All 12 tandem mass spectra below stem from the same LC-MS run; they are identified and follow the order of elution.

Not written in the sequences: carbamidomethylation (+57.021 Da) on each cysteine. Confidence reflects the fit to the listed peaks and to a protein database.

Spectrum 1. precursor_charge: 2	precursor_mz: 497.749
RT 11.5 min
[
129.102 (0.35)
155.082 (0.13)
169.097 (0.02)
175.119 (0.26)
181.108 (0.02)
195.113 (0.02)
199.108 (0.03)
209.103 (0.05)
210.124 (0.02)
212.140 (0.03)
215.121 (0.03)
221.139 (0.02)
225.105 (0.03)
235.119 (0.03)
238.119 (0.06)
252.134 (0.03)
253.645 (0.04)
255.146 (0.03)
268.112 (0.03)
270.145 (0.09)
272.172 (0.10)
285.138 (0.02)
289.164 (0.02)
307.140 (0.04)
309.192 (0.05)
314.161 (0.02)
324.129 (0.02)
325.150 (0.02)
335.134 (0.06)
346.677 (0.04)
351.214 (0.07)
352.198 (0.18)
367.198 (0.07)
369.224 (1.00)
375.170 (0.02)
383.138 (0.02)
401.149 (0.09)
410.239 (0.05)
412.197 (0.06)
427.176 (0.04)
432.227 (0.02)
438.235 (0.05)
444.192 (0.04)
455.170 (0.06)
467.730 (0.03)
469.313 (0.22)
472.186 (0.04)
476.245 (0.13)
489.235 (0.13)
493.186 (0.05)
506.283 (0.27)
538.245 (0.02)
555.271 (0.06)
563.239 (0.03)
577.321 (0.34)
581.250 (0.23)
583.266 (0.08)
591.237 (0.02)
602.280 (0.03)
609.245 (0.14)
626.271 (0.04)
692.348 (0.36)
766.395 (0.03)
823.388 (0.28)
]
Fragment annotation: 175.119: y1; 272.172: y2; 369.224: y3; 506.283: y4; 253.645: y4^2+; 577.321: y5; 289.164: y5^2+; 692.348: y6; 346.677: y6^2+; 823.388: y7; 412.197: y7^2+; 626.271: b5; 255.146: y2-NH3; 351.214: y3-H2O; 352.198: y3-NH3; 285.138: b2-H2O; 401.149: b3-NH3; 472.186: b4-NH3; 609.245: b5-NH3; 489.235: precursor-NH3^2+; 181.108: internal AH-CO; 195.113: internal PP; 209.103: internal AH; 235.119: internal HP; 324.129: internal DAH; 455.170: internal MDAH
Ranking: {"[Carbamyl]-KMDAHPPR": "near certain, 99%"}
Molecular formula: C41H67N15O12S; Taxon: Homo sapiens

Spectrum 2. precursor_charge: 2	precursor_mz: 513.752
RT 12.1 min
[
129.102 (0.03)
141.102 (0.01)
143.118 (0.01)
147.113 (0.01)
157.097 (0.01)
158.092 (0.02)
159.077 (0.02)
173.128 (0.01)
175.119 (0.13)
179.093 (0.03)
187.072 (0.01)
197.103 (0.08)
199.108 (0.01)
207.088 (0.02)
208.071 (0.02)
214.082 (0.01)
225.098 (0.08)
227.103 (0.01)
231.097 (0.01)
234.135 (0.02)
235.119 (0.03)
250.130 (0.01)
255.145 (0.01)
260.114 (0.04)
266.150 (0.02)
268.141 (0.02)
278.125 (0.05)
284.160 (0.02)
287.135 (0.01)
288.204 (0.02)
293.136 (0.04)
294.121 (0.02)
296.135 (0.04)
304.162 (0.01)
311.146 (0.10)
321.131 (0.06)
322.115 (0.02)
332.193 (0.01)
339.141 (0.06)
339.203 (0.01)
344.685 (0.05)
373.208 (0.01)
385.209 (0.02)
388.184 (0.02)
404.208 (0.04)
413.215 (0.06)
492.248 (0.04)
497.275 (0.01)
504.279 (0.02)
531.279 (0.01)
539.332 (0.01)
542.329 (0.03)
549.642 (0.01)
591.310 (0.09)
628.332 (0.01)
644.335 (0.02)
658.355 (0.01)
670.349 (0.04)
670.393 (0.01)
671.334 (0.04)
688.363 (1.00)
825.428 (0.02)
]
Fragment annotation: 175.119: y1; 304.162: y2; 504.279: y4; 591.310: y5; 688.363: y6; 344.685: y6^2+; 825.428: y7; 413.215: y7^2+; 339.141: b3; 158.092: y1-NH3; 287.135: y2-NH3; 388.184: y3-NH3; 670.349: y6-H2O; 671.334: y6-NH3; 404.208: y7-H2O^2+; 321.131: b3-H2O; 311.146: a3; 197.103: internal SH-CO; 207.088: internal SH-H2O; 225.098: internal SH; 231.097: internal TE; 235.119: internal HP; 266.150: internal PSV-H2O; 284.160: internal PSV; 385.209: internal PSVT
Ranking: {"[Carbamyl]-ASHPSVTER": "near certain, 99%"}
Molecular formula: C41H67N15O16; Taxon: Homo sapiens

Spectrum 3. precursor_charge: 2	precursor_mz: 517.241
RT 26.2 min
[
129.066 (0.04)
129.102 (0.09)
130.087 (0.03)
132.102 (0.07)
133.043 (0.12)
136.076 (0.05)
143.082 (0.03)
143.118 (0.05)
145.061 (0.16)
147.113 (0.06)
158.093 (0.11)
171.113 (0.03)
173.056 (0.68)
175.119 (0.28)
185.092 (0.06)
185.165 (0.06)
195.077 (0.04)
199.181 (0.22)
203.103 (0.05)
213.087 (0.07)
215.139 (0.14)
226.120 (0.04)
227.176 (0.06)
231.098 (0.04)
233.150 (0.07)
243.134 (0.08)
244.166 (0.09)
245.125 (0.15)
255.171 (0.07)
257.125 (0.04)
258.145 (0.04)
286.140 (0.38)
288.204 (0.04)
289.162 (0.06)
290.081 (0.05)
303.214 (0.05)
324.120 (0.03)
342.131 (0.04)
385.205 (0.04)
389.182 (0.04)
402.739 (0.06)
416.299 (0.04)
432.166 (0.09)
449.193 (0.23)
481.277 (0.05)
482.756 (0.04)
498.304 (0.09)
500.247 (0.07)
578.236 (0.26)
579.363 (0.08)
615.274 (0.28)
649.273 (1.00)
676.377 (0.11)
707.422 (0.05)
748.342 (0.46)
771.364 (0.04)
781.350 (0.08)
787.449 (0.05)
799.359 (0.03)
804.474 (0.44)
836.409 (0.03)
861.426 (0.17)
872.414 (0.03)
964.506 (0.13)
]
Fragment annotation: 175.119: y1; 289.162: y3; 449.193: y4; 578.236: y5; 649.273: y6; 748.342: y7; 861.426: y8; 173.056: b1; 286.140: b2; 385.205: b3; 158.093: y1-NH3; 432.166: y4-NH3; 145.061: a1; 258.145: a2; 143.118: internal VA-CO; 171.113: internal VA; 290.081: internal EC; 133.043: imm C(cam)
Ranking: {"[Carbamyl]-ELVAECGGR": "near certain, 99%"}
Molecular formula: C40H68N14O16S; Taxon: Homo sapiens

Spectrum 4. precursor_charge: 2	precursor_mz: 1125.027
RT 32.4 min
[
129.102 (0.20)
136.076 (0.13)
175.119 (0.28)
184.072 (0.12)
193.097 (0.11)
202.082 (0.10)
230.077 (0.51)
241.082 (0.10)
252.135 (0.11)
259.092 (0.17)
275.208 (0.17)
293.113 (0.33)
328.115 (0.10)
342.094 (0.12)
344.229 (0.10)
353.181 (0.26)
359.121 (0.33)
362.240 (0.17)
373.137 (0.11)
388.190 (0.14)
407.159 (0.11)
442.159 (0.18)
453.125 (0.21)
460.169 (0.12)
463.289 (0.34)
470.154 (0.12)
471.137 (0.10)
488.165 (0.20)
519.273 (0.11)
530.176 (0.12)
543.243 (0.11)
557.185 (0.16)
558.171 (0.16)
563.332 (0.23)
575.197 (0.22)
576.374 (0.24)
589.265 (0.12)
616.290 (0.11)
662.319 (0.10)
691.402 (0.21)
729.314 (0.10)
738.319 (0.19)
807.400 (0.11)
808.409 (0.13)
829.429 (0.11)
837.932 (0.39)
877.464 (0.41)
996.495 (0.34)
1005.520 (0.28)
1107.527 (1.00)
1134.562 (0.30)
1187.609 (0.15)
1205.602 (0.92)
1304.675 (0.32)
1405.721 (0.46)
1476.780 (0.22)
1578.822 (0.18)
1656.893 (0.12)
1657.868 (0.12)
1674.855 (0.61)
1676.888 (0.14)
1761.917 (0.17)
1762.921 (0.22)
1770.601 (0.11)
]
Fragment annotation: 275.208: y2; 362.240: y3; 463.289: y4; 576.374: y5; 691.402: y6; 877.464: y8; 1005.520: y9; 1134.562: y10; 1205.602: y11; 1304.675: y12; 1405.721: y13; 1674.855: y16; 837.932: y16^2+; 230.077: b2; 359.121: b3; 488.165: b4; 575.197: b5; 129.102: y1-H2O; 344.229: y3-H2O; 829.429: y16-NH3^2+; 342.094: b3-NH3; 470.154: b4-H2O; 471.137: b4-NH3; 557.185: b5-H2O; 558.171: b5-NH3; 202.082: a2; 460.169: a4; 241.082: internal EE-H2O; 259.092: internal EE
Ranking: {"NN[Deamidated]EESPTATVAEQGEDITSKK": "very likely, 90%", "N[Deamidated]NEESPTATVAEQGEDITSKK": "long shot, 5%"}
The doubt is over which residue is modified.
Molecular formula: C91H149N25O41; Taxon: Homo sapiens

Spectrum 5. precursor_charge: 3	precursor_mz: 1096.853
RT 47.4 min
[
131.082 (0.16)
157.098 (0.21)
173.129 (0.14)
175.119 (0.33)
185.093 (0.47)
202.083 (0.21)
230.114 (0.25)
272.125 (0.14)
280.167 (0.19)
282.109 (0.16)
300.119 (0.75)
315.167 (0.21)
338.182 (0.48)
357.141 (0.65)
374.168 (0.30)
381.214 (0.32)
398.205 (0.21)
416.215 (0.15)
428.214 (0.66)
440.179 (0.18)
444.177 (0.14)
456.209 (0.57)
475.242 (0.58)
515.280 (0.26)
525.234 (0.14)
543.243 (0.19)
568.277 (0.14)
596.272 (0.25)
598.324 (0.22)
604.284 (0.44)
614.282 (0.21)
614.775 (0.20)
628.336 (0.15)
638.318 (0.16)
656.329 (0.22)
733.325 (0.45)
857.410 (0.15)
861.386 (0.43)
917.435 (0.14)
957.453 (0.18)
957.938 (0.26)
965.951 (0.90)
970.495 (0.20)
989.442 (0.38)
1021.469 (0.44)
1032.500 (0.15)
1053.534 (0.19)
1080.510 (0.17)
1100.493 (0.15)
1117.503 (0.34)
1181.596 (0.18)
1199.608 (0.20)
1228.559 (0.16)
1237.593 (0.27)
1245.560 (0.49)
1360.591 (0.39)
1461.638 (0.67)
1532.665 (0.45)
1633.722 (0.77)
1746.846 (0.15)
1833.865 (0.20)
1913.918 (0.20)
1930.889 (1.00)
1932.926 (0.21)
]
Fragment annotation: 175.119: y1; 338.182: y2; 475.242: y3; 604.284: y4; 733.325: y5; 861.386: y6; 989.442: y7; 1117.503: y8; 1245.560: y9; 1360.591: y10; 1461.638: y11; 1532.665: y12; 1633.722: y13; 1930.889: y16; 965.951: y16^2+; 1080.510: y18^2+; 1237.593: y21^2+; 614.282: b7; 614.775: y9-NH3^2+; 1021.469: y17-NH3^2+; 440.179: b5-H2O; 596.272: b7-H2O; 131.082: a2; 157.098: internal GV; 185.093: internal PS; 202.083: internal SN; 230.114: internal TQ; 272.125: internal DGV; 282.109: internal PSD-H2O; 300.119: internal PSD; 315.167: internal LSN; 357.141: internal PSDG; 416.215: internal SNLT; 456.209: internal PSDGV; 543.243: internal PSDGVS
Ranking: {"GTPSDGVSLSNLTQPSLTATDQQQQEEHYR isolated at M+1": "very likely, 90%"}
Molecular formula: C136H215N41O54; Taxon: Homo sapiens

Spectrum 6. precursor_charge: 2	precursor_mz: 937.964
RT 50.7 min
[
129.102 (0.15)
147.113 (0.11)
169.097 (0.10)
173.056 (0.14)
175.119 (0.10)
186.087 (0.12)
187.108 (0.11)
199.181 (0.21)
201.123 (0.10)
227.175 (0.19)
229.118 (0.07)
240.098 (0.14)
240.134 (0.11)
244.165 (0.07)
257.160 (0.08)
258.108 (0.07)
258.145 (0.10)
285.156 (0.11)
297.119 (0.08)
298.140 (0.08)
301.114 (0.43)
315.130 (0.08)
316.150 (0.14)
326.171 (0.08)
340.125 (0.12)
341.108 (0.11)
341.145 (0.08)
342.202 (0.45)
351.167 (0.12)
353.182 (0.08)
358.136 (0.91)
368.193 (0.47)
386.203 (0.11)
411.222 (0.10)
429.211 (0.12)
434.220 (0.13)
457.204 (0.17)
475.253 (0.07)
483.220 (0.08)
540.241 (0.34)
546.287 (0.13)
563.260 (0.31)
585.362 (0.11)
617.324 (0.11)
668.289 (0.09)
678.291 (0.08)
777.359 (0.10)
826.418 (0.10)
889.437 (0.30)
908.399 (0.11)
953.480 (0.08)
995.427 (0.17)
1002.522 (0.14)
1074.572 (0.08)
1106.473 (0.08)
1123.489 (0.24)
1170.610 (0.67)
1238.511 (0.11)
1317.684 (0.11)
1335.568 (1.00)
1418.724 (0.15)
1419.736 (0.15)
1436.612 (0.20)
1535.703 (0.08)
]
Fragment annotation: 147.113: y1; 475.253: y4; 546.287: y5; 617.324: y6; 889.437: y9; 1002.522: y10; 1170.610: y12; 1317.684: y13; 1418.724: y14; 173.056: b1; 301.114: b2; 358.136: b3; 457.204: b4; 129.102: y1-H2O; 201.123: y2-NH3; 340.125: b3-H2O; 341.108: b3-NH3; 540.241: b5-H2O; 429.211: a4; 240.134: internal GVT-H2O; 258.145: internal GVT; 285.156: internal QGV; 386.203: internal QGVT; 1419.736: y14 13C
Ranking: {"[Carbamyl]-EQGVTFPAIGSQAAEQAK": "near certain, 99%"}
Molecular formula: C80H127N23O29; Taxon: Homo sapiens
Probable co-eluting peptide: LLDVTPDQSMVDEGMAR/2 at m/z 938.94, with 175.119: y1; 227.175: b2; 342.202: b3; 434.220: y4; 563.260: y5; 678.291: y6; 777.359: y7; 908.399: y8; 995.427: y9; 1123.489: y10; 1238.511: y11; 1335.568: y12; 1436.612: y13

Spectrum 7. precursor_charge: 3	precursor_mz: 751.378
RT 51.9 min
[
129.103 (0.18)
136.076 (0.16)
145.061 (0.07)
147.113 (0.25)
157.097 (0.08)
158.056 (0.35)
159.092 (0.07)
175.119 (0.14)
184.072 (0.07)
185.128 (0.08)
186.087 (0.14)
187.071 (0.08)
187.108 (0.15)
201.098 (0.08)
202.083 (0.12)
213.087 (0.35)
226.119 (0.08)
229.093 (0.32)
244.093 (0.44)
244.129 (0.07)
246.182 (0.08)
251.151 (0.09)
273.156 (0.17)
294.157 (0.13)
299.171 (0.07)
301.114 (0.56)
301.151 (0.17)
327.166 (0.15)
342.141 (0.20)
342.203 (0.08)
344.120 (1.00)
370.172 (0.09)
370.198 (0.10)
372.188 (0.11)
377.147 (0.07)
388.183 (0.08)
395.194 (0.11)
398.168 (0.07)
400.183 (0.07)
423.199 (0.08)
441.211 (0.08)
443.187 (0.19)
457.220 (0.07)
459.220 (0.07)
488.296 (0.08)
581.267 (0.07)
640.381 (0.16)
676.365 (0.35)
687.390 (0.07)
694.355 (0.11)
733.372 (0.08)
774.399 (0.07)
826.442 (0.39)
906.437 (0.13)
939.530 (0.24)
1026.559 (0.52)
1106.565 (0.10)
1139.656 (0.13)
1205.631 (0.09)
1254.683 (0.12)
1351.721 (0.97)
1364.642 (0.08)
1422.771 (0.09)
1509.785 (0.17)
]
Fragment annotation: 147.113: y1; 246.182: y2; 640.381: y6; 826.442: y8; 939.530: y9; 1026.559: y10; 1139.656: y11; 1254.683: y12; 1351.721: y13; 676.365: y13^2+; 1422.771: y14; 1509.785: y15; 158.056: b2; 229.093: b3; 344.120: b4; 443.187: b5; 129.103: y1-H2O; 201.098: a3; 145.061: internal SG; 157.097: internal GV; 184.072: internal SGG-H2O; 187.071: internal AD; 187.108: internal VS; 202.083: internal SGG; 213.087: internal PD; 226.119: internal VSG-H2O; 244.093: internal GAD; 244.129: internal VSG; 251.151: internal HL; 301.151: internal VSGG
Ranking: {"[Carbamyl]-GGADVSGGVSAPDISLGEGHLSVK": "near certain, 99%"}
Molecular formula: C94H154N28O36; Taxon: Homo sapiens

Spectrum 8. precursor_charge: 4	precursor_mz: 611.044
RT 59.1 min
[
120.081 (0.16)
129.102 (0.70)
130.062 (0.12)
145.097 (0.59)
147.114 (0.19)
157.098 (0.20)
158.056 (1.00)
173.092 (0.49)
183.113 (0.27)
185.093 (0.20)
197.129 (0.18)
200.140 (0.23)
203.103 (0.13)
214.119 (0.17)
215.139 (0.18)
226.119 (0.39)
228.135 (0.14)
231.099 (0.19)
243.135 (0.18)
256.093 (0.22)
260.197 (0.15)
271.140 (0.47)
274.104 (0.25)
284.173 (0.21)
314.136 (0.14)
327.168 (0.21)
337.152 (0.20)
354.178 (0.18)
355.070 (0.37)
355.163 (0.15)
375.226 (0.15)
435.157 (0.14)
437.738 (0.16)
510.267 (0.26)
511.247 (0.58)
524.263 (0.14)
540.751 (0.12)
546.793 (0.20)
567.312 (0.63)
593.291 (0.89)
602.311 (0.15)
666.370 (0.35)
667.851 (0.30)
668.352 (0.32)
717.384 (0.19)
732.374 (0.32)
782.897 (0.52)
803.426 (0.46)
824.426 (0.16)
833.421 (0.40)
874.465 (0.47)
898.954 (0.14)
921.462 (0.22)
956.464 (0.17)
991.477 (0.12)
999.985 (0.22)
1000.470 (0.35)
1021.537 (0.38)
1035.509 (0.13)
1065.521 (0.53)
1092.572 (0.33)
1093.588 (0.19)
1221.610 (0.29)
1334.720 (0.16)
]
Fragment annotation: 147.114: y1; 284.173: y2; 510.267: y4; 666.370: y5; 803.426: y6; 874.465: y7; 437.738: y7^2+; 1021.537: y8; 1092.572: y9; 546.793: y9^2+; 1221.610: y10; 1334.720: y11; 667.851: y11^2+; 732.374: y12^2+; 782.897: y13^2+; 833.421: y14^2+; 898.954: y15^2+; 956.464: y16^2+; 999.985: y17^2+; 1035.509: y18^2+; 158.056: b1; 271.140: b2; 129.102: y1-H2O; 602.311: y10-H2O^2+; 824.426: y14-H2O^2+; 354.178: b3-H2O; 355.163: b3-NH3; 130.062: a1; 145.097: internal TA-CO; 173.092: internal TA; 185.093: internal TT-H2O; 197.129: internal LT-H2O; 203.103: internal TT; 215.139: internal LT; 231.099: internal TE; 243.135: internal EL; 256.093: internal ASD-H2O; 274.104: internal ASD; 435.157: internal SDMT; 120.081: imm F; 668.352: y11^2+ 13C
Ranking: {"[Carbamyl]-NLTASDMTTELEAFAHRPEHK": "near certain, 99%"}
Molecular formula: C103H161N31O36S; Taxon: Homo sapiens

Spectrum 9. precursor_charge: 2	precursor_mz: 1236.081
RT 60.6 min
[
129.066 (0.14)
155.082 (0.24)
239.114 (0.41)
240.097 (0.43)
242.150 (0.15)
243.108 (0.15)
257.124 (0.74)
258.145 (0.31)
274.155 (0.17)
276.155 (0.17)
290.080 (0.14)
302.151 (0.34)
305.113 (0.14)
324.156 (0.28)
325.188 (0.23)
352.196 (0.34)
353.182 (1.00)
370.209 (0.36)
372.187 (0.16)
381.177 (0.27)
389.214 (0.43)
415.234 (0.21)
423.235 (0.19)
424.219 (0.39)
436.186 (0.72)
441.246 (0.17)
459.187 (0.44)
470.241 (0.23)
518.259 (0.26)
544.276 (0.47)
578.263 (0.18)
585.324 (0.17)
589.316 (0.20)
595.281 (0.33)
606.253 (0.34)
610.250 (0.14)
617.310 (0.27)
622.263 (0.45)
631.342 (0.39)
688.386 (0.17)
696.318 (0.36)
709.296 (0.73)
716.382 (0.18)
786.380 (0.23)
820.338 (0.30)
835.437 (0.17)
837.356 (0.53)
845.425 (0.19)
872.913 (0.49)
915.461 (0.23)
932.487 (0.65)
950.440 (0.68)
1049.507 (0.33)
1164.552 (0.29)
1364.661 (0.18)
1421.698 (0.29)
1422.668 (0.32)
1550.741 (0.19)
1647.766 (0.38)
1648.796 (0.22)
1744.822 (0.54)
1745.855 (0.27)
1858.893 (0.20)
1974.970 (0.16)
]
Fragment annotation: 276.155: y2; 436.186: y3; 622.263: y4; 709.296: y5; 837.356: y6; 950.440: y7; 1049.507: y8; 1364.661: y11; 1647.766: y14; 1744.822: y15; 872.913: y15^2+; 257.124: b2; 370.209: b3; 441.246: b4; 258.145: y2-H2O; 820.338: y6-NH3; 239.114: b2-H2O; 240.097: b2-NH3; 352.196: b3-H2O; 353.182: b3-NH3; 423.235: b4-H2O; 424.219: b4-NH3; 595.281: b6-H2O; 1745.855: b18-NH3; 129.066: internal AG; 155.082: internal GP; 242.150: internal QL; 290.080: internal CE; 324.156: internal PPE; 381.177: internal GPPE
Ranking: {"QQLAGN[Deamidated]GGPPEGSLDVLQSWCEK": "near certain, 99%"}
Molecular formula: C105H163N29O38S

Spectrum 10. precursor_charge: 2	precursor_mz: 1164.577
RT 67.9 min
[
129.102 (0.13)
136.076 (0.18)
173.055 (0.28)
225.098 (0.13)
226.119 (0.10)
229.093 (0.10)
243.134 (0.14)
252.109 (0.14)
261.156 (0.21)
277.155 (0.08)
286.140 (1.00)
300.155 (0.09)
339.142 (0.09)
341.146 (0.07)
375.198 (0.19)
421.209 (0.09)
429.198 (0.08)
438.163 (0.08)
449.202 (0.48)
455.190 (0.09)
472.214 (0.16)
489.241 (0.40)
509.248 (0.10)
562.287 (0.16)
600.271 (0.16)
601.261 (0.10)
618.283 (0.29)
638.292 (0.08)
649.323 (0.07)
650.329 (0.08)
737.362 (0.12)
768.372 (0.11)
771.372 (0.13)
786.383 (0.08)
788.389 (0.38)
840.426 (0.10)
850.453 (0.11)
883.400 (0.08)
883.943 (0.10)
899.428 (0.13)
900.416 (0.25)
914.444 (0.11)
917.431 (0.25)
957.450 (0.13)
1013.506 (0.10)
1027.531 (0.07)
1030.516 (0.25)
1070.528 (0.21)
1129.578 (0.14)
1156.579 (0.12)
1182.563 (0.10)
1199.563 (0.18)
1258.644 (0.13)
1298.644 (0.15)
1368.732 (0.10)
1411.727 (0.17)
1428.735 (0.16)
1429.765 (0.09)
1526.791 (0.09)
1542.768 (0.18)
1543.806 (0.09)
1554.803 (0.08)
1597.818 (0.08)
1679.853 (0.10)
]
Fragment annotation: 261.156: y2; 375.198: y3; 489.241: y4; 618.283: y5; 788.389: y7; 917.431: y8; 1030.516: y9; 1129.578: y10; 1258.644: y11; 1428.735: y13; 1542.768: y14; 1679.853: y15; 840.426: y15^2+; 883.943: y16^2+; 173.055: b1; 286.140: b2; 449.202: b3; 562.287: b4; 649.323: b5; 786.383: b6; 900.416: b7; 957.450: b8; 1070.528: b9; 1199.563: b10; 1298.644: b11; 1411.727: b12; 129.102: y1-H2O; 472.214: y4-NH3; 600.271: y5-H2O; 601.261: y5-NH3; 771.372: y7-NH3; 899.428: y8-H2O; 1013.506: y9-NH3; 768.372: b6-H2O; 883.400: b7-NH3; 1182.563: b10-NH3; 421.209: a3; 225.098: internal SH; 229.093: internal NN; 243.134: internal IE; 252.109: internal HN; 277.155: internal LY; 300.155: internal GIE; 339.142: internal SHN; 429.198: internal EGLE; 136.076: imm Y
Ranking: {"[Carbamyl]-ELYLSHNGIEVIEGLENNNK": "near certain, 99%"}
Molecular formula: C100H158N28O36; Taxon: Homo sapiens

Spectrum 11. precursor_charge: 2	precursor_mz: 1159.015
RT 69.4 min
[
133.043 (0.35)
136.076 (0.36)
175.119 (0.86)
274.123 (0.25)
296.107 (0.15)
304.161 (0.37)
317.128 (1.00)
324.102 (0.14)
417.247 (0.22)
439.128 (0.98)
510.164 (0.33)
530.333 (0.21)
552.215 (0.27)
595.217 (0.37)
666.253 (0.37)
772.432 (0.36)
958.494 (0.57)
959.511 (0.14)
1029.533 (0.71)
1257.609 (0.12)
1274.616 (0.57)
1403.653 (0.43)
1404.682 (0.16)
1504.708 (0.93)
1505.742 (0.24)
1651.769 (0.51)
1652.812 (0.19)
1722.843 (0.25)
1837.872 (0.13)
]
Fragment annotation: 175.119: y1; 304.161: y2; 417.247: y3; 530.333: y4; 772.432: y6; 958.494: y8; 1029.533: y9; 1274.616: y11; 1403.653: y12; 1504.708: y13; 1651.769: y14; 317.128: b2; 595.217: b4; 666.253: b5; 296.107: internal CY-CO; 324.102: internal CY; 439.128: internal CYD; 510.164: internal CYDA; 133.043: imm C(cam); 136.076: imm Y
Ranking: {"[Carbamyl]-LCYDAFTENMAGENQLLER": "near certain, 99%"}
Molecular formula: C97H149N27O35S2; Taxon: Homo sapiens

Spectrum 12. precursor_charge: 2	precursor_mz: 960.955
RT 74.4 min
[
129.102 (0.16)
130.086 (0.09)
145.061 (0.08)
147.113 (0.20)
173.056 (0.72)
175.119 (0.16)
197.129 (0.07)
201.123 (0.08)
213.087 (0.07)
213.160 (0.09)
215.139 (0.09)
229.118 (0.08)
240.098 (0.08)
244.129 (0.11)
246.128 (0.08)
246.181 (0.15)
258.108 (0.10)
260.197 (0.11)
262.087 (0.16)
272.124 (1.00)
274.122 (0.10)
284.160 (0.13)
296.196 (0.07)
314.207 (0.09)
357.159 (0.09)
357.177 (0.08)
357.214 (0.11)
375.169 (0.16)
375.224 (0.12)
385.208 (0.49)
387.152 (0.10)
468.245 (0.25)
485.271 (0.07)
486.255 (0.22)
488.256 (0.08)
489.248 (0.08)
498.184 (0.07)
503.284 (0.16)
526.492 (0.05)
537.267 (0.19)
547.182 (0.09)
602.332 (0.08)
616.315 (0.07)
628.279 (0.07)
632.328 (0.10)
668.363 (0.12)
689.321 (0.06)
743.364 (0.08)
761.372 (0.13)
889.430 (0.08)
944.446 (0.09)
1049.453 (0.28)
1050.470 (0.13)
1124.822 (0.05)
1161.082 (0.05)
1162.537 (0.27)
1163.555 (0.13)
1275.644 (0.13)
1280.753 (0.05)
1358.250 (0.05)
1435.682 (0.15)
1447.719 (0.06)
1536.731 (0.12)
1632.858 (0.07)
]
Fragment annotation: 147.113: y1; 246.181: y2; 375.224: y3; 503.284: y4; 632.328: y5; 761.372: y6; 889.430: y7; 1049.453: y8; 1162.537: y9; 1275.644: y10; 1435.682: y11; 1536.731: y12; 173.056: b1; 272.124: b2; 385.208: b3; 486.255: b4; 129.102: y1-H2O; 130.086: y1-NH3; 485.271: y4-H2O; 743.364: y6-H2O; 468.245: b4-H2O; 628.279: b5-H2O; 145.061: a1; 244.129: a2; 357.214: a3; 197.129: internal LT-H2O; 201.123: internal EV-CO; 213.160: internal VL; 215.139: internal LT; 229.118: internal EV; 240.098: internal QE-H2O; 246.128: internal CI-CO; 258.108: internal QE; 262.087: internal TC; 274.122: internal CI; 296.196: internal VLT-H2O; 314.207: internal VLT; 357.159: internal LTC-H2O; 357.177: internal QEV; 375.169: internal LTC; 387.152: internal QEE; 488.256: internal LTCI; 547.182: internal CQEE
Ranking: {"[Carbamyl]-EVLTCILCQEEQEVK": "near certain, 99%"}
Molecular formula: C79H133N21O30S2; Taxon: Homo sapiens

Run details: Source species: Homo sapiens. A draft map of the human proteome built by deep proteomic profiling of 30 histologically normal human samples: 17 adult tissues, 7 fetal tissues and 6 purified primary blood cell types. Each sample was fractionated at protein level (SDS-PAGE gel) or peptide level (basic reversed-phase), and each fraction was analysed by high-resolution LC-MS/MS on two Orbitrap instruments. Recorded for this sample: clinical group: histologically normal; time: adult; material: monocytes; extract: basic reversed-phase peptide fractionation; method: basic reversed-phase fractionation, LTQ Orbitrap Elite; fraction: 08. Peptides were produced with trypsin as the protease. MS2 fragmentation method: HCD.